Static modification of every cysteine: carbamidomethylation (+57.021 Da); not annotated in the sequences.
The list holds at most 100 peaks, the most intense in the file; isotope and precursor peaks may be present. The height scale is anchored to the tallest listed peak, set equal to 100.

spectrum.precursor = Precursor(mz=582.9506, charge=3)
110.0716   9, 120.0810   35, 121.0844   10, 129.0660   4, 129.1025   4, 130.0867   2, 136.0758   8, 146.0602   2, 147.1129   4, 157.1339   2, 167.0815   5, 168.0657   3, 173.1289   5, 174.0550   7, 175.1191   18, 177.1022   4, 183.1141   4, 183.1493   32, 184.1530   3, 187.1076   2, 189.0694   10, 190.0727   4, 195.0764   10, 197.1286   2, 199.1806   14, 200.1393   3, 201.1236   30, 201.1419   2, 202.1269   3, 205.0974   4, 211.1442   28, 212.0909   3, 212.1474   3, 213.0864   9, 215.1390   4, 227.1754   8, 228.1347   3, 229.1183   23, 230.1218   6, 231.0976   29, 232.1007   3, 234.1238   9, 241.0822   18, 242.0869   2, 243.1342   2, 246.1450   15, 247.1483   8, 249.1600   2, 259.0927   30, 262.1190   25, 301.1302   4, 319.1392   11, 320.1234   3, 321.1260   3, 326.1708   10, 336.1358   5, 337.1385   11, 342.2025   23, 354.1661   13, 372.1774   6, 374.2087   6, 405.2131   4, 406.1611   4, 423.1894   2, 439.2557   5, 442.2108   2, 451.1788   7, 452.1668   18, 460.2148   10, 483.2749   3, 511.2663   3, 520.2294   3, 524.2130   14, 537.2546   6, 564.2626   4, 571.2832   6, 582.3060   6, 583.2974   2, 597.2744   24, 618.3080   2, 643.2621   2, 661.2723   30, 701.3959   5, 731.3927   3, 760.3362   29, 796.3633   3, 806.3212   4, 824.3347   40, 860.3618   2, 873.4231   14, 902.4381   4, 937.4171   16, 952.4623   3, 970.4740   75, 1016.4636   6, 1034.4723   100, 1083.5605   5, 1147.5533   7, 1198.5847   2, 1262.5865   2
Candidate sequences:
- EELLDIPLYHSM(+15.99)DR, secure
Modified residues: oxidation on M12
Elemental formula: C76H119N19O26S
Theoretical neutral mass: 1745.8294 Da
Explained intensity: 54%
Backbone bonds with an ion: 10 of 13
Measured neutral mass: 1745.830 Da
Order not shown by the fragments: S11-D13
Identified fragments: 110.0716 -> imm. H | 136.0758 -> imm. Y | 175.1191 -> y1 | 231.0976 -> a2 | 232.1007 -> a2+i | 241.0822 -> b2-H2O | 242.0869 -> b2-H2O+i | 259.0927 -> b2 | 326.1708 -> DIP internal | 342.2025 -> LLD internal | 354.1661 -> b3-H2O | 372.1774 -> b3 | 374.2087 -> PLY internal | 439.2557 -> LDIP internal | 460.2148 -> y4-CH4SO | 511.2663 -> PLYH internal | 524.2130 -> y4 | 597.2744 -> y5-CH4SO | 643.2621 -> y5-H2O | 661.2723 -> y5 | 760.3362 -> y6-CH4SO | 806.3212 -> y6-H2O | 824.3347 -> y6 | 873.4231 -> y7-CH4SO | 937.4171 -> y7 | 970.4740 -> y8-CH4SO | 1016.4636 -> y8-H2O | 1034.4723 -> y8 | 1083.5605 -> y9-CH4SO | 1147.5533 -> y9 | 1198.5847 -> y10-CH4SO | 1262.5865 -> y10

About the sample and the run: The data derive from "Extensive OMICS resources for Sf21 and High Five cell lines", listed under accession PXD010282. The study covers Spodoptera frugiperda and Trichoplusia ni. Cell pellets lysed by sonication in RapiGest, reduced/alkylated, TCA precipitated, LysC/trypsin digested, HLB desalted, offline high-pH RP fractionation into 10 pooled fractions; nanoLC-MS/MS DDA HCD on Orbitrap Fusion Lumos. Sample details: strain: Sf21; material: cells; extract: tryptic peptides, high pH reversed-phase prefractionated; method: MaxQuant Andromeda peak list, HCD FTMS. Peptides were produced with trypsin as the protease. Charge deconvolution was applied to those fragments whose charge was readable.